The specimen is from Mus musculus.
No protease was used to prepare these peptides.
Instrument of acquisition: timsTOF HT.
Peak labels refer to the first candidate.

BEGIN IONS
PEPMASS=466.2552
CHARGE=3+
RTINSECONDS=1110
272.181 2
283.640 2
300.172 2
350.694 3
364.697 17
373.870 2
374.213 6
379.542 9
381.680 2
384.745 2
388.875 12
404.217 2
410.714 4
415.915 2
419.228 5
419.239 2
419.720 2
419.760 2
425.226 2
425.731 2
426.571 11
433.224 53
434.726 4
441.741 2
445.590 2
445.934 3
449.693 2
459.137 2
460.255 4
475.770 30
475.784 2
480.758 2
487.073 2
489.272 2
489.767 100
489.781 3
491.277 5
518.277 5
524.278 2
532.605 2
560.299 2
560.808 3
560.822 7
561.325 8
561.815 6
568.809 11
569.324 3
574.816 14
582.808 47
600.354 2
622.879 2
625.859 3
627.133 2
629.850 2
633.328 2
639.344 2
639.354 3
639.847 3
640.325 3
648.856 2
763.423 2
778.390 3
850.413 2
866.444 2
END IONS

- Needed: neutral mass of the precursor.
  In daltons, 1395.744, from (m/z − 1.00728) × 3.

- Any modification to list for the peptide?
  Negative.

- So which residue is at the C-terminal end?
  It is threonine (T).

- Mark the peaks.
  419.23 (y3), 300.17 (b6²⁺), 364.70 (b7²⁺), 433.22 (b8²⁺), 489.77 (b9²⁺), 582.81 (b10²⁺), 639.34 (b11²⁺), 480.76 (b9-H2O²⁺), 460.26 (parent-H2O³⁺), 639.85 (b11²⁺+i)

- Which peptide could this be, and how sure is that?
  RGRTGAEHLWLT, 0.99

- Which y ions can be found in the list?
  y3.

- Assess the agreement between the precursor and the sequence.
  Referenced to the computed m/z of 466.2530, the error is +4.7 ppm.